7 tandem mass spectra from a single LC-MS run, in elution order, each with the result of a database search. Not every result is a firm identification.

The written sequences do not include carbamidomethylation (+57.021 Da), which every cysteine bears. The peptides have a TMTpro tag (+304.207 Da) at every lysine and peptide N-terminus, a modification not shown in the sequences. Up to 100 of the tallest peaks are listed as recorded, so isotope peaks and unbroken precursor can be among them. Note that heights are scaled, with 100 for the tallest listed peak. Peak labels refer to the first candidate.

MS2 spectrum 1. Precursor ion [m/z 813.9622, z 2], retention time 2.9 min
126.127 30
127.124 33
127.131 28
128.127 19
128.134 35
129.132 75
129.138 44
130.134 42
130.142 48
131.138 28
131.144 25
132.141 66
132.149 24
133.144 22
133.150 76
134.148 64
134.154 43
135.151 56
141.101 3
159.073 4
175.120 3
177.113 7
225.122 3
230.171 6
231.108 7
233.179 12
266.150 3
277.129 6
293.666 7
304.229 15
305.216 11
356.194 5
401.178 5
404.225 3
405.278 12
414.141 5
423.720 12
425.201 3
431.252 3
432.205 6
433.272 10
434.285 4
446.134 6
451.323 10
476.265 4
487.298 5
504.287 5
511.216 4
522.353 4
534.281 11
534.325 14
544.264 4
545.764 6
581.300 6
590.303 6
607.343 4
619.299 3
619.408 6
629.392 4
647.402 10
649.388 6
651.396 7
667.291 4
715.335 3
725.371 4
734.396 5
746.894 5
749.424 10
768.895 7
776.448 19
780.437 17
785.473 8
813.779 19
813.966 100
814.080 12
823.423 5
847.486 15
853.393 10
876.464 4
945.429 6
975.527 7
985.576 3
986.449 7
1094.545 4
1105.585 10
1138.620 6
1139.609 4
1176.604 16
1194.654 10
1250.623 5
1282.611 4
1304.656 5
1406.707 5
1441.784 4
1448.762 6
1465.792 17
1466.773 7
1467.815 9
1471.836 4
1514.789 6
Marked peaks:
- 813.966: precursor++
- 133.150: reporter ion
- 129.132: reporter ion
- 132.141: reporter ion
- 134.148: reporter ion
- 135.151: reporter ion
- 130.142: reporter ion
- 129.138: reporter ion
- 134.154: reporter ion
- 130.134: reporter ion
- 128.134: reporter ion
- 127.124: reporter ion
- 126.127: reporter ion
- 127.131: reporter ion
- 131.138: reporter ion
- 131.144: reporter ion
- 132.149: reporter ion
- 133.144: reporter ion
- 776.448: b4+
- 128.127: reporter ion
- 780.437: y4+
- 1176.604: b8+
- 847.486: b5+
- 534.325: b2+
- 405.278: a1+
- 305.216: intact tag
- 433.272: b1+
- 647.402: b3+
- 1194.654: y8+
- 1105.585: b7+
- 451.323: y1+
- 651.396: y3+
- 619.408: a3+
- 629.392: b3-H2O+
- 434.285: y1-NH3+
- 522.353: y2+
Putative peptide: QTLEAEEAK (confidence 99%)

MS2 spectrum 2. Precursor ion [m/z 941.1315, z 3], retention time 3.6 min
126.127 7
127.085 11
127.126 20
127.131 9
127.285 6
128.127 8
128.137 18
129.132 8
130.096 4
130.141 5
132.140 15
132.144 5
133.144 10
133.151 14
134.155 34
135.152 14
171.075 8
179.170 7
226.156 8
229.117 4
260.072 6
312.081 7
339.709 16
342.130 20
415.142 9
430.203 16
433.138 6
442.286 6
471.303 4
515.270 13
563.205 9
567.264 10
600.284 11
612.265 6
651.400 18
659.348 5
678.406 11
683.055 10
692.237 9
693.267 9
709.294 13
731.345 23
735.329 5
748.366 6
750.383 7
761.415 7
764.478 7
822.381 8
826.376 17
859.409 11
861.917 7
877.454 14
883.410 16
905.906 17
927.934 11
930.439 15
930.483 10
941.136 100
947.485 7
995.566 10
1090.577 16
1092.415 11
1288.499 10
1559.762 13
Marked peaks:
- 941.136: precursor+++
- 134.155: reporter ion
- 731.345: b3+
- 127.126: reporter ion
- 342.130: internal PED
- 651.400: y3+
- 128.137: reporter ion
- 430.203: b4++
- 930.439: b5+
- 132.140: reporter ion
- 133.151: reporter ion
- 135.152: reporter ion
- 859.409: b4+
- 600.284: b8++
- 995.566: y6+
- 133.144: reporter ion
- 127.131: reporter ion
- 129.132: reporter ion
- 128.127: reporter ion
- 764.478: y4+
- 126.127: reporter ion
- 132.144: reporter ion
- 130.141: reporter ion
Putative peptide: HECQAN[+0.9840]GPEDLNRACIAEK (confidence 20%); or HECQANGPEDLN[+0.9840]RACIAEK (confidence 15%)

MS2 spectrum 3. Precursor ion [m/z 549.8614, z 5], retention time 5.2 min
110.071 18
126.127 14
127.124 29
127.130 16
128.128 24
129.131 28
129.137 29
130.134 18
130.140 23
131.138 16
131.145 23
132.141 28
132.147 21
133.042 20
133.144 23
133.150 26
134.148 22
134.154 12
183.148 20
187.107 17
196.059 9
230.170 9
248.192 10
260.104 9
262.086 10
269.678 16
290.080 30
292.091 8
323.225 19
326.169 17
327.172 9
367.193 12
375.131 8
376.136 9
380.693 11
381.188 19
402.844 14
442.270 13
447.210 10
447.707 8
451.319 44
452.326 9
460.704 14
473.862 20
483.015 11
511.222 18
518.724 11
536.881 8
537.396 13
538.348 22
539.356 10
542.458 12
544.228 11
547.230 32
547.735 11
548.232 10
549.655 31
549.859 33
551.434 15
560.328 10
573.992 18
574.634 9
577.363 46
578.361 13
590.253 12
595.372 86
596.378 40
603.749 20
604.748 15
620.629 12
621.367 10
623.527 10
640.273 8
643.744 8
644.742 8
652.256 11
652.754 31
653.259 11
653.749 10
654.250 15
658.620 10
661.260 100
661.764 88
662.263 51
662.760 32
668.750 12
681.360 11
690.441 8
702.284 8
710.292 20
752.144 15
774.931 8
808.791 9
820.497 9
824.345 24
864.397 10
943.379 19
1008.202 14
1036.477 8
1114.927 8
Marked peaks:
- 661.260: b9++
- 661.764: b9++ M+1
- 595.372: y3+
- 662.263: b9++ M+2
- 577.363: y3-H2O+
- 451.319: y1+
- 596.378: y3+ M+1
- 662.760: b9++ M+3
- 652.754: b9-NH3++
- 127.124: reporter ion
- 129.137: reporter ion
- 132.141: reporter ion
- 129.131: reporter ion
- 133.150: reporter ion
- 128.128: reporter ion
- 133.144: reporter ion
- 130.140: reporter ion
- 131.145: reporter ion
- 134.148: reporter ion
- 538.348: y2+
- 132.147: reporter ion
- 603.749: b8++
- 133.042: imm(C(cam))
- 130.134: reporter ion
- 110.071: imm(H)
- 326.169: internal DPI
- 131.138: reporter ion
- 269.678: y2++
- 127.130: reporter ion
- 126.127: reporter ion
- 460.704: b5++
- 578.361: y3-H2O+ M+1
- 442.270: b1+
- 134.154: reporter ion
- 652.256: b9-H2O++
- 653.259: b9-NH3++ M+1
- 380.693: b4++
- 539.356: y2+ M+1
- 452.326: y1+ M+1
- 375.131: internal DVC
- 690.441: y4-H2O+
Putative peptide: HTGCCGDNDPIDVCEIGSK isolated at M+3 (confidence 99%)

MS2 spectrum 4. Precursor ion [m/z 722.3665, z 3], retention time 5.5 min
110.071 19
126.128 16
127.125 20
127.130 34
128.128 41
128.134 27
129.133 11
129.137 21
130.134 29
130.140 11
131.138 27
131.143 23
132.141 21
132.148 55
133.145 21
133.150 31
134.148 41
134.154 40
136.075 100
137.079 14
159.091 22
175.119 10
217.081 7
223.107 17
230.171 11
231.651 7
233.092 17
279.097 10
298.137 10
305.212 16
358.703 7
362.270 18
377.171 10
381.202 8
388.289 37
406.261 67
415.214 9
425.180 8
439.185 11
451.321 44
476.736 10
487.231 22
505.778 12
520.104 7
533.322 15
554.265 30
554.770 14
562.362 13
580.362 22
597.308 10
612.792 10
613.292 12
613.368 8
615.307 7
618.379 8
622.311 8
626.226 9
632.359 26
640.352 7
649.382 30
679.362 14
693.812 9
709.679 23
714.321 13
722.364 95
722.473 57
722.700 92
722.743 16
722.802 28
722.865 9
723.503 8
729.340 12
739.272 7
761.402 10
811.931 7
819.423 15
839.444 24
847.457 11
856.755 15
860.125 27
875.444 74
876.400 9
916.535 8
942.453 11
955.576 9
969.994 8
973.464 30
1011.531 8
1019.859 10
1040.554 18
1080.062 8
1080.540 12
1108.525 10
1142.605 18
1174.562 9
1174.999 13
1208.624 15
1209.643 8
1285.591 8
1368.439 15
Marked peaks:
- 136.075: imm(Y)
- 722.364: precursor+++
- 722.700: precursor+++ M+1
- 875.444: b6+
- 406.261: b1+
- 132.148: reporter ion
- 451.321: y1+
- 128.128: reporter ion
- 134.148: reporter ion
- 134.154: reporter ion
- 127.130: reporter ion
- 133.150: reporter ion
- 649.382: y3+
- 130.134: reporter ion
- 128.134: reporter ion
- 131.138: reporter ion
- 632.359: b3+
- 131.143: reporter ion
- 580.362: y2+
- 133.145: reporter ion
- 129.137: reporter ion
- 132.141: reporter ion
- 127.125: reporter ion
- 1040.554: y6+
- 126.128: reporter ion
- 305.212: intact tag
- 137.079: imm(Y) M+1
- 129.133: reporter ion
- 130.140: reporter ion
- 761.402: b4+
- 298.137: internal DIS[-18.0106]
Putative peptide: TPEEGGYSYDIS[-18.0106]EK (confidence 85%)

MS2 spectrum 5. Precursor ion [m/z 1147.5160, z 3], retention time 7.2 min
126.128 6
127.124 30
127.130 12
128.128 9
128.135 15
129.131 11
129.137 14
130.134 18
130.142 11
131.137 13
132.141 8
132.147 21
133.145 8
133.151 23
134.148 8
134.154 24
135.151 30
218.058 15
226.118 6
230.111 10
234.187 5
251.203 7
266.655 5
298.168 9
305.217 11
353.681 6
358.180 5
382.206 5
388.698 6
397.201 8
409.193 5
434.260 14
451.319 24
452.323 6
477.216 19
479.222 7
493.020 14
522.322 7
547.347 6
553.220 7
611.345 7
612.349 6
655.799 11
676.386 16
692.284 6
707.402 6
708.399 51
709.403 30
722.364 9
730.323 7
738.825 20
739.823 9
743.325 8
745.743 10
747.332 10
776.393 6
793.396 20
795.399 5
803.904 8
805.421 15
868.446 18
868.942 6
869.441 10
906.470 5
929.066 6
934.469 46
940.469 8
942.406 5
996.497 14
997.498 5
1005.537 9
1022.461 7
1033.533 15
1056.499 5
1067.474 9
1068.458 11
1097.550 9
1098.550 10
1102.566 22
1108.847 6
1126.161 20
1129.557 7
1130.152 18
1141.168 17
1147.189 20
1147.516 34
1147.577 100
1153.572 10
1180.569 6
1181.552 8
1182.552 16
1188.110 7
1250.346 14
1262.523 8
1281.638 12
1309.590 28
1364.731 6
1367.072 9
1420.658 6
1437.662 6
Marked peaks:
- 708.399: y3+
- 709.403: y3+ M+1
- 135.151: reporter ion
- 127.124: reporter ion
- 1309.590: b10+
- 451.319: y1+
- 134.154: reporter ion
- 133.151: reporter ion
- 132.147: reporter ion
- 793.396: b6+
- 130.134: reporter ion
- 868.446: y4+
- 1141.168: precursor-NH3+++
- 128.135: reporter ion
- 996.497: y6+
- 129.137: reporter ion
- 131.137: reporter ion
- 127.130: reporter ion
- 129.131: reporter ion
- 305.217: intact tag
- 130.142: reporter ion
- 1098.550: y7+ M+1
- 869.441: y4+ M+1
- 722.364: b5+
- 128.128: reporter ion
- 1097.550: y7+
- 1067.474: b8+
- 132.141: reporter ion
- 134.148: reporter ion
- 133.145: reporter ion
- 611.345: y2+
- 522.322: a3+
- 126.128: reporter ion
- 452.323: y1+ M+1
- 612.349: y2+ M+1
- 1437.662: b11+
- 1420.658: b11-NH3+
- 1180.569: b9+
- 997.498: y6+ M+1
Putative peptide: GTSGDACNLEQGLCGCVEETGACPCK isolated at M+2 (confidence 90%)

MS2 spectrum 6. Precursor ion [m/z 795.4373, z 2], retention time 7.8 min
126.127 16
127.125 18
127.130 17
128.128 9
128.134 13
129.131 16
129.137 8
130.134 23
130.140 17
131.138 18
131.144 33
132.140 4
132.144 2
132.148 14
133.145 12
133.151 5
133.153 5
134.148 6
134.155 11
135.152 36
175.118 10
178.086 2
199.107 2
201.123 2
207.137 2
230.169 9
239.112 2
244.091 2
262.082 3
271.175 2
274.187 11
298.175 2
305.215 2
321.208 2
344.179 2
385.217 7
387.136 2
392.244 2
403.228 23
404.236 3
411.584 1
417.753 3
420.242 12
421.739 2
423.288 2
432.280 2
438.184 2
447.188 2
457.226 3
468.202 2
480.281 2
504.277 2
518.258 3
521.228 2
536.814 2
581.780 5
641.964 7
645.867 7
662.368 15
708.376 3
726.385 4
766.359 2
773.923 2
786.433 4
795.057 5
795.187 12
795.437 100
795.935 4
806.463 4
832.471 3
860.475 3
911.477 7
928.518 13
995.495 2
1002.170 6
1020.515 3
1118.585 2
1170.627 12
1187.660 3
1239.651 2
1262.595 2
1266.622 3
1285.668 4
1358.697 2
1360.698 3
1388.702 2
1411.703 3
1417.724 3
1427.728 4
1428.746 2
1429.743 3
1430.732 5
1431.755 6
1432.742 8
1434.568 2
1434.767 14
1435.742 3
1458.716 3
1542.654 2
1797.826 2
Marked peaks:
- 795.437: precursor++
- 135.152: reporter ion
- 131.144: reporter ion
- 130.134: reporter ion
- 403.228: y3+
- 131.138: reporter ion
- 127.125: reporter ion
- 127.130: reporter ion
- 130.140: reporter ion
- 129.131: reporter ion
- 126.127: reporter ion
- 662.368: b3+
- 132.148: reporter ion
- 128.134: reporter ion
- 928.518: y8+
- 133.145: reporter ion
- 1170.627: y10+
- 420.242: b1+
- 274.187: y2+
- 134.155: reporter ion
- 175.118: y1+
- 128.128: reporter ion
- 129.137: reporter ion
- 385.217: y3-H2O+
- 911.477: y8-NH3+
- 134.148: reporter ion
- 133.153: reporter ion
- 133.151: reporter ion
- 132.140: reporter ion
- 795.935: precursor++ M+1
- 786.433: precursor-H2O++
- 860.475: b5+
- 1187.660: b8+
- 832.471: a5+
- 518.258: y4+
- 298.175: internal PTV
- 392.244: a1+
- 132.144: reporter ion
- 305.215: intact tag
Putative peptide: DLEPTVIDEVR (confidence 99%)

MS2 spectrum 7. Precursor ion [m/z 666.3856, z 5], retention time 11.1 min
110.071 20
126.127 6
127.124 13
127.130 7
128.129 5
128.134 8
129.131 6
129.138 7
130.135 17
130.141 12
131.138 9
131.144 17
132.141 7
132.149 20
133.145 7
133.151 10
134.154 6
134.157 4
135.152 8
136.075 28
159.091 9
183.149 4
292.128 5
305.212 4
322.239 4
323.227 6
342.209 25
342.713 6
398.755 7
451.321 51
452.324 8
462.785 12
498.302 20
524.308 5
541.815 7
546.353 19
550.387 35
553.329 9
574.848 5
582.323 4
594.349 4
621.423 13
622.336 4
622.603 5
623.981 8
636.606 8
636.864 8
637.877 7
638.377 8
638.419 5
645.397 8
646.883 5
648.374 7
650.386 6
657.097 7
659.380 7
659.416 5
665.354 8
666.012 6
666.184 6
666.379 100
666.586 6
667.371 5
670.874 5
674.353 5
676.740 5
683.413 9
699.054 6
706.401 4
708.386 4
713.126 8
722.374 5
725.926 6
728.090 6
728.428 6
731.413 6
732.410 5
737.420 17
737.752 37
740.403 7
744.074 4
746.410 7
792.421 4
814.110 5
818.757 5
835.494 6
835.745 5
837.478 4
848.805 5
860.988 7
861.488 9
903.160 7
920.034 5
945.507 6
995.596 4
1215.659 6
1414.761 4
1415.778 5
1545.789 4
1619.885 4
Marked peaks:
- 666.379: precursor^5 M+1
- 451.321: y1+
- 737.752: b16+++ M+1
- 550.387: y2+
- 136.075: imm(Y)
- 342.209: b3++
- 132.149: reporter ion
- 498.302: b6++
- 110.071: imm(H)
- 546.353: b2+
- 131.144: reporter ion
- 737.420: b16+++
- 130.135: reporter ion
- 621.423: y3+
- 127.124: reporter ion
- 462.785: b5++
- 130.141: reporter ion
- 133.151: reporter ion
- 159.091: imm(W)
- 683.413: b3+
- 131.138: reporter ion
- 861.488: b12++ M+1
- 128.134: reporter ion
- 135.152: reporter ion
- 452.324: y1+ M+1
- 638.377: b9-NH3++
- 133.145: reporter ion
- 127.130: reporter ion
- 398.755: b4++
- 132.141: reporter ion
- 860.988: b12++
- 129.138: reporter ion
- 659.380: b14+++
- 637.877: b9-H2O++
- 731.413: b10-NH3++
- 666.586: precursor^5 M+2
- 129.131: reporter ion
- 134.154: reporter ion
- 666.184: precursor^5
- 126.127: reporter ion
- 342.713: b3++ M+1
- 292.128: internal GYA
- 646.883: b9++
- 128.129: reporter ion
- 995.596: b6+
- 305.212: intact tag
- 134.157: reporter ion
Putative peptide: LQHIQAPLSWELVRPHIYGYAVK isolated at M+1 (confidence 99%)

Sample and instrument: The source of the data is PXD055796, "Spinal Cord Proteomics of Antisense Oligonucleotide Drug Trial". Organism of origin: Homo sapiens. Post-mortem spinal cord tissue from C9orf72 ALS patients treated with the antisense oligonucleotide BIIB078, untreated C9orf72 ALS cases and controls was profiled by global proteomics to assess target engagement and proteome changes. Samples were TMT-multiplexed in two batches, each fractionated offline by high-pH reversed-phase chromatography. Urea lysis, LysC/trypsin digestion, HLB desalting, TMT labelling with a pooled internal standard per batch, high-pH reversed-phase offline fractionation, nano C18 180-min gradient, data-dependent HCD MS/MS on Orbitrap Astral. The peptides come from proteins digested with trypsin. Fragmentation: HCD; instrument: Orbitrap Astral.